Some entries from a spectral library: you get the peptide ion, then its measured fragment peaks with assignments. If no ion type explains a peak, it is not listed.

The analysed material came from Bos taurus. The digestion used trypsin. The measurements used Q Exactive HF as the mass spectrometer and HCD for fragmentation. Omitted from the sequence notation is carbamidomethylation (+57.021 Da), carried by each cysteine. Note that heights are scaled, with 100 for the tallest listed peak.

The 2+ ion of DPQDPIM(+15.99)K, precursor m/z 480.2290
147.113 75% "y1+"
185.092 76% "a2+"
195.077 20% "b2-H2O+"
213.087 40% "b2+"
230.150 34% "y2-CH4SO+"
294.147 54% "y2+"
341.146 31% "b3+"
390.714 25% "y7-CH4SO++"
422.714 67% "y7++"
440.287 40% "y4-CH4SO+"
456.176 27% "b4+"
504.286 100% "y4+"
619.314 44% "y5+"
730.348 33% "y6-NH3+"
747.371 27% "y6+"
How sure: 0.99